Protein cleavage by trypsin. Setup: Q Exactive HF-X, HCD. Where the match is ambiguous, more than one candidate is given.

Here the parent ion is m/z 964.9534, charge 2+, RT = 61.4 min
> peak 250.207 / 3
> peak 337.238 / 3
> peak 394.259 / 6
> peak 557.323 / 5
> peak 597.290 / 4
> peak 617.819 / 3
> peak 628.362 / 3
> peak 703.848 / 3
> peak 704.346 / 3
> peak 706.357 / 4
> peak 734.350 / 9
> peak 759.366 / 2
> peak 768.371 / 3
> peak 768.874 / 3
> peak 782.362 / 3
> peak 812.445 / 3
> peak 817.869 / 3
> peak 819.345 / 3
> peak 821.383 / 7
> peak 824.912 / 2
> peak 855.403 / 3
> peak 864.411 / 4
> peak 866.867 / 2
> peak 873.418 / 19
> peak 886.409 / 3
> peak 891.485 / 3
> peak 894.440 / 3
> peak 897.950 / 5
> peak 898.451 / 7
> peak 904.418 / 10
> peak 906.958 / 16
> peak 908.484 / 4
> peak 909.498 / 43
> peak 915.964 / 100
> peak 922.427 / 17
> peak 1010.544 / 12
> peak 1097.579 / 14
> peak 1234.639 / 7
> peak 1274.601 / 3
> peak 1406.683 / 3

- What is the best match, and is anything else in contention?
  #1 LS[Phospho]LEGDHSTPPSAYGSVK[Label:2H(4)]	99%

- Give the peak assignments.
  m/z 250.207: y2
m/z 337.238: y3
m/z 394.259: y4
m/z 557.323: y5
m/z 597.290: b6-98
m/z 617.819: y12(2+)
m/z 628.362: y6
m/z 703.848: y14(2+)
m/z 704.346: y14(2+) 13C
m/z 734.350: b7-98
m/z 759.366: y15-18(2+)
m/z 768.371: y15(2+)
m/z 768.874: y15(2+) 13C
m/z 812.445: y8
m/z 821.383: b8-98
m/z 824.912: y16(2+)
m/z 891.485: y9-18
m/z 909.498: y9
m/z 915.964: p-98(2+)
m/z 922.427: b9-98
m/z 1010.544: y10
m/z 1097.579: y11
m/z 1234.639: y12
m/z 1274.601: b13-98
m/z 1406.683: y14